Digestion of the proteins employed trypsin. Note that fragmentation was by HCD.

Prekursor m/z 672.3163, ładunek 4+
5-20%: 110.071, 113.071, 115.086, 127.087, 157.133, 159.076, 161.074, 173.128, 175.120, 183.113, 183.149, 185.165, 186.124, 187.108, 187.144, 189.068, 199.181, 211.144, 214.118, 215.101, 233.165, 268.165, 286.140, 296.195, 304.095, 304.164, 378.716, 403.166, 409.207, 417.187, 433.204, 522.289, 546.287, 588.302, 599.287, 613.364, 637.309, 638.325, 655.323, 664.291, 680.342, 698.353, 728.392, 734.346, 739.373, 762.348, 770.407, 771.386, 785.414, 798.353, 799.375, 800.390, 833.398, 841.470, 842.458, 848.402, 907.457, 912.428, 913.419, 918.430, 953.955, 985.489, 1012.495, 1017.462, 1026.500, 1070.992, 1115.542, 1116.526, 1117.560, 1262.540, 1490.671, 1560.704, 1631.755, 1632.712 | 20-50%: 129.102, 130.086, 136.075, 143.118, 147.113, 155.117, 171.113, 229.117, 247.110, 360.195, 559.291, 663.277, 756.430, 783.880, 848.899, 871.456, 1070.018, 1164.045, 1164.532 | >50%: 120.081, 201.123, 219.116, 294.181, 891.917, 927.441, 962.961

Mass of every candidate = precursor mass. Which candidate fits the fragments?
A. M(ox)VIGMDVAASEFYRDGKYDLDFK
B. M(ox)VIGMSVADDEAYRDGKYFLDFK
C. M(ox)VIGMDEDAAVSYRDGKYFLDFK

Choice A (M(ox)VIGMDVAASEFYRDGKYDLDFK). Matched fragment ions of the b and y series: 21 for A, 11 for B and 11 for C.

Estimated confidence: almost certain
Identified fragments:
- immonium F, 120.081
- y1-H2O, 129.102
- y1-NH3, 130.086
- immonium Y, 136.075
- internal IG-CO, 143.118
- y1, 147.113
- internal AS, 159.076
- internal GM-CO, 161.074
- internal IG, 171.113
- b2-CH4SO, 183.113
- internal GK, 186.124
- internal DV-CO, 187.108
- internal GM, 189.068
- internal DL-CO, 201.123
- internal DV, 215.101
- a2, 219.116
- internal DL, 229.117
- b2, 247.110
- internal DVA, 286.140
- y2, 294.181
- b3-CH4SO, 296.195
- internal GMD, 304.095
- b3, 360.195
- internal GMDV, 403.166
- y3, 409.207
- y4, 522.289
- b6-CH4SO, 599.287
- y5, 637.309
- b6, 663.277
- b7-CH4SO, 698.353
- b7, 762.348
- y12(2+), 783.880
- b21(3+), 798.353
- y6, 800.390
- b8, 833.398
- y13(2+), 848.402
- y13(2+) 13C, 848.899
- y14(2+), 891.917
- y15-H2O(2+), 918.430
- y15(2+), 927.441
- y16-H2O(2+), 953.955
- y16(2+), 962.961
- y8, 985.489
- y17(2+), 1012.495
- y18(2+), 1070.018
- y20(2+), 1164.045